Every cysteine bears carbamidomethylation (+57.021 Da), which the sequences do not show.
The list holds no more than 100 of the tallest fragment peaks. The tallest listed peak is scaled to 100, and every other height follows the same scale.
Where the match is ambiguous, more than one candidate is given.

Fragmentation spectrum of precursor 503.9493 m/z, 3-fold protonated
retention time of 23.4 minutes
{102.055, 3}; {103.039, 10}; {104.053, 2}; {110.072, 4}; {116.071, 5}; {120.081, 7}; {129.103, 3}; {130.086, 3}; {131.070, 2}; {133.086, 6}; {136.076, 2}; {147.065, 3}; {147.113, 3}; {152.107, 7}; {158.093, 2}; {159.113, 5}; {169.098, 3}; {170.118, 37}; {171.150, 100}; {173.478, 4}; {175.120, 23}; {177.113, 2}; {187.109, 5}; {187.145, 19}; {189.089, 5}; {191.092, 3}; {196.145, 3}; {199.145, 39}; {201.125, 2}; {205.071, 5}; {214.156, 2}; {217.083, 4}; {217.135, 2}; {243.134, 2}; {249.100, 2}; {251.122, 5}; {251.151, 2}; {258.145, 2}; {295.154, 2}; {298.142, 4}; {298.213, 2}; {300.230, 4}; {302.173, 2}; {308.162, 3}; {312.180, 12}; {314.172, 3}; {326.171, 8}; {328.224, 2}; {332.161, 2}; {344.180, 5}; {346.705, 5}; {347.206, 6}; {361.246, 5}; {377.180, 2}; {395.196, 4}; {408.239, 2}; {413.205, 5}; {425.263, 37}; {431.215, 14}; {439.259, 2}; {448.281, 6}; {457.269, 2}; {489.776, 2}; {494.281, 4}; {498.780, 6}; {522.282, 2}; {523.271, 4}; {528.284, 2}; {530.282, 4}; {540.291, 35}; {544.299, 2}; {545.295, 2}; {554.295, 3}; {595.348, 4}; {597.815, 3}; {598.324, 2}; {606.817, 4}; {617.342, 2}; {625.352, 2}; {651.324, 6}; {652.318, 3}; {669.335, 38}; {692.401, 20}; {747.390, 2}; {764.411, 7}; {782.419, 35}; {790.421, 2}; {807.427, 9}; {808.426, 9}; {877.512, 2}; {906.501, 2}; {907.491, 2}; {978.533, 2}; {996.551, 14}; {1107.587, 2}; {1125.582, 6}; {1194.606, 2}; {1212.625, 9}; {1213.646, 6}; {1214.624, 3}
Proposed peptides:
#1 VVVSEK[+86.0368]LEDLHR [0.90]
Chemical formula: C66H112N18O22
Calculated monoisotopic mass: 1508.8199 Da
Share of listed intensity explained: 62%
Backbone bonds with an ion: 9 of 11
From protein: Spectrin beta chain (Sptbn2, Q68FG2)
Precursor neutral mass: 1508.826 Da
Labelled peaks: 175.120 y1+; 312.180 y2+; 425.263 y3+; 540.291 y4+; 669.335 y5+; 782.419 y6+; 996.551 y7+; 498.780 y7++; 1212.625 y9+; 606.817 y9++; 199.145 b2+; 298.213 b3+; 158.093 y1-NH3+; 295.154 y2-NH3+; 408.239 y3-NH3+; 522.282 y4-H2O+; 651.324 y5-H2O+; 764.411 y6-H2O+; 978.533 y7-H2O+; 489.776 y7-H2O++; 1107.587 y8-H2O+; 554.295 y8-H2O++; 1194.606 y9-H2O+; 597.815 y9-H2O++; 171.150 a2+; 159.113 internal-VS-CO; 169.098 internal-VS-H2O; 187.109 internal-VS; 189.089 internal-SE-CO; 217.083 internal-SE; 243.134 internal-LE; 251.151 internal-LH; 300.230 internal-K[+86.0368]L-CO; 328.224 internal-K[+86.0368]L; 413.205 internal-SEK[+86.0368]-H2O; 431.215 internal-SEK[+86.0368]; 439.259 internal-EK[+86.0368]L-H2O; 457.269 internal-EK[+86.0368]L; 530.282 internal-VSEK[+86.0368]; 544.299 internal-SEK[+86.0368]L; 102.055 E immonium; 110.072 H immonium

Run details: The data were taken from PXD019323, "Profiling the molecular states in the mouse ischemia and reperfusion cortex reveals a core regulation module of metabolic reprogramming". Source organism: Mus musculus. Digested with trypsin. Setup: Q Exactive Plus, HCD.